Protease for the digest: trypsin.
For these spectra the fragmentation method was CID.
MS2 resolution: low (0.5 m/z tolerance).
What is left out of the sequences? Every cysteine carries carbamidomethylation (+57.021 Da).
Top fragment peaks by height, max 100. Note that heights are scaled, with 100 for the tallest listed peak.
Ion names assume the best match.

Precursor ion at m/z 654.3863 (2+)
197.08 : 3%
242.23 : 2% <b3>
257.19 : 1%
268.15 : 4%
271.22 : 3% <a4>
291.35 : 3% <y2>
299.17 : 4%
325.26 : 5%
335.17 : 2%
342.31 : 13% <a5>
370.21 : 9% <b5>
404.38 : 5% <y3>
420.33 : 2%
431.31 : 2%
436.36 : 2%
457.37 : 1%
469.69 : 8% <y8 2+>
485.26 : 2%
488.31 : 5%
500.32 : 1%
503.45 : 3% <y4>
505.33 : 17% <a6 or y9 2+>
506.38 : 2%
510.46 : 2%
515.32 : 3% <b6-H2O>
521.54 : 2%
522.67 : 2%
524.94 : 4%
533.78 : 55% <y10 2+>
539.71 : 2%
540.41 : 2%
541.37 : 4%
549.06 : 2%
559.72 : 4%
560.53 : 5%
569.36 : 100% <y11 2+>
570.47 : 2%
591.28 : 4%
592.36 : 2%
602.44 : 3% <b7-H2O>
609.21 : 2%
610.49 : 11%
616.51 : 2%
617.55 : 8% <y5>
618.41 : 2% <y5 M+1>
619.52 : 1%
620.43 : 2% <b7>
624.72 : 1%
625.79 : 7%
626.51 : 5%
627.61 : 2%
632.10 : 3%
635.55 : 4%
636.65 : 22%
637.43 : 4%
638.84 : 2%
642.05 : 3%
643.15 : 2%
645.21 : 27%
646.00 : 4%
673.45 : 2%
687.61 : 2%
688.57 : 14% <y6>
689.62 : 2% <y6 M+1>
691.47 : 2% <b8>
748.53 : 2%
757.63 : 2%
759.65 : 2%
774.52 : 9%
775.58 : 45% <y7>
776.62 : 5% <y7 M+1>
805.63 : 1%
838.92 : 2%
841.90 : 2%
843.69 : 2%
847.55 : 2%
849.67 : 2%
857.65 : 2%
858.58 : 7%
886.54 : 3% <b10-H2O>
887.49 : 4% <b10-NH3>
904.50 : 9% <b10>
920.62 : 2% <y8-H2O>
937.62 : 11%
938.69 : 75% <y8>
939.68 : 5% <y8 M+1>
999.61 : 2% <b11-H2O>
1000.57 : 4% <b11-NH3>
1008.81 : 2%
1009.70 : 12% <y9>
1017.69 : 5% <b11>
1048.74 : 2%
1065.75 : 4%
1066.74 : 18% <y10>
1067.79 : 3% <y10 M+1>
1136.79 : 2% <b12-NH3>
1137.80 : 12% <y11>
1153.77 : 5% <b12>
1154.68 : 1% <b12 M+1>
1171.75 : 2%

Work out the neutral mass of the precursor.
1306.758 Da, obtained as 2 × (m/z − 1.00728).

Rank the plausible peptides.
{"GLAGAYSANVLK[Label:13C(6)15N(2)]K[Label:13C(6)15N(2)]": "99%"}